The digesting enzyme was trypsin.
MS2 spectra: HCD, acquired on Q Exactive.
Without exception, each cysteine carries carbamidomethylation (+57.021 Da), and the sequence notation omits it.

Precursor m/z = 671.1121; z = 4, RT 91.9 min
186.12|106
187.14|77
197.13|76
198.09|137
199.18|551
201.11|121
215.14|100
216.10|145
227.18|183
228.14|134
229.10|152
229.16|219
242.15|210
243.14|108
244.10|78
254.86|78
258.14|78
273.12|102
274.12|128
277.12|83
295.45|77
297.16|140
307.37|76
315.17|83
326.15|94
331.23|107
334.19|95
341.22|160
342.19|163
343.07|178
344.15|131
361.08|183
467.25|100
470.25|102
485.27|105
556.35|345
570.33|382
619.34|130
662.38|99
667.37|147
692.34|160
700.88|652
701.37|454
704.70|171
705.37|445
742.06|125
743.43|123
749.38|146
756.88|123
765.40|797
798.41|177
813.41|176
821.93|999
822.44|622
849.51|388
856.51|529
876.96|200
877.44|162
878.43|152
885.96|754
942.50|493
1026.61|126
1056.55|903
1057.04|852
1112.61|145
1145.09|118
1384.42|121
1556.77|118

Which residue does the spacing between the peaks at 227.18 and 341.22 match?
A residue mass of 114.04, that of asparagine (N), matches the observed gap of 114.04.

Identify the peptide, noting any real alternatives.
LLNTQPMLQLEYTATDRHPQALK 99%

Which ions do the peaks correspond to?
m/z 198.09: internal NT-H2O
m/z 199.18: a2
m/z 201.11: internal PM-CO
m/z 215.14: internal LE-CO
m/z 216.10: internal NT
m/z 227.18: b2
m/z 228.14: internal LN
m/z 229.10: internal PM
m/z 242.15: internal LQ
m/z 243.14: internal LE
m/z 297.16: internal PQA
m/z 326.15: internal NTQ-H2O
m/z 331.23: y3
m/z 341.22: b3
m/z 342.19: internal PML
m/z 344.15: internal NTQ
m/z 470.25: internal QPML
m/z 556.35: y5
m/z 570.33: b5
m/z 619.34: y11²⁺
m/z 667.37: b6
m/z 692.34: y12-NH3²⁺
m/z 700.88: y12²⁺
m/z 704.70: y18³⁺
m/z 756.88: y13-NH3²⁺
m/z 765.40: y13²⁺
m/z 798.41: b7
m/z 813.41: y14-NH3²⁺
m/z 821.93: y14²⁺
m/z 849.51: y7
m/z 876.96: y15-H2O²⁺
m/z 877.44: y15-NH3²⁺
m/z 885.96: y15²⁺
m/z 942.50: y16²⁺
m/z 1056.55: y18²⁺

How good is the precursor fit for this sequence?
Theoretical m/z = 671.1074, thus error = +6.9 ppm.